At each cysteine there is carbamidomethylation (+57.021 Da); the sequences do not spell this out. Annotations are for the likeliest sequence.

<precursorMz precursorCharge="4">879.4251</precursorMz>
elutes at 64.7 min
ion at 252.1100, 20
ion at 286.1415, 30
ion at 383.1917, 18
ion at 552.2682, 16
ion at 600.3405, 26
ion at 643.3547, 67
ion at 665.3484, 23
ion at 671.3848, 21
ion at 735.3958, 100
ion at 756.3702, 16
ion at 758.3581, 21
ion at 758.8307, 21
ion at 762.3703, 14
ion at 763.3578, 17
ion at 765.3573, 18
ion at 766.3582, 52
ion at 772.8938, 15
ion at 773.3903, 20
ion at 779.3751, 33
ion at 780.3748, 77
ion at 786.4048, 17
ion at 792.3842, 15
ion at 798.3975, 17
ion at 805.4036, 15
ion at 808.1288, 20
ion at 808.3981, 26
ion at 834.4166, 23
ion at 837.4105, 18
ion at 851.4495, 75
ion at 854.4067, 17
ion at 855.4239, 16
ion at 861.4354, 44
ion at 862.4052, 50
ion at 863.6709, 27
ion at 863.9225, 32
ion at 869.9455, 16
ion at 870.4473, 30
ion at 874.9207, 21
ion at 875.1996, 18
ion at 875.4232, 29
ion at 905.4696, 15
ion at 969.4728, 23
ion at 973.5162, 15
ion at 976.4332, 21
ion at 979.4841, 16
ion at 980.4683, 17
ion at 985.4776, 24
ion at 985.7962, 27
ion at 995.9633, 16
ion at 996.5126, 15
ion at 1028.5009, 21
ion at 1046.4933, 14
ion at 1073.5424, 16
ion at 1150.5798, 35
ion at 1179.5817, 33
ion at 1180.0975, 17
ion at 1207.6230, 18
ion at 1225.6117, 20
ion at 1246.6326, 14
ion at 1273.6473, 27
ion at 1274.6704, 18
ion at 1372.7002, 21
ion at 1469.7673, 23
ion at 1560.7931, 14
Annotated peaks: y6 at 756.3702 | y7 at 855.4239 | y8 at 969.4728 | y16++ at 995.9633 | y25+++ at 985.4776 | b3 at 286.1415 | b8 at 862.4052 | b9 at 976.4332 | y7-H2O at 837.4105 | precursor-H2O++++ at 874.9207
Peptide: GIDFKEDGNILGHKLEYN(+0.98)YNSHNVYIM(+15.99)ADK 35%; or GIDFKEDGNILGHKLEYNYN(+0.98)SHNVYIM(+15.99)ADK 35%; or GIDFKEDGNILGHKLEYNYNSHNVYIM(+15.99)ADK as its M+1 isotope 5%

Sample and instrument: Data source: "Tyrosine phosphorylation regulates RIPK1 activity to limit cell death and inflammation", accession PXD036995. The sample is from Homo sapiens. Sample details: strain: HEK293T; material: cells; genotype: overexpression of Flag-tagged human RIPK1; treatment: anti-Flag pull-down of Flag-RIPK1; extract: anti-Flag immunoprecipitate, in-gel tryptic digest. enzyme=trypsin. Spectra were recorded on Orbitrap Fusion using HCD fragmentation.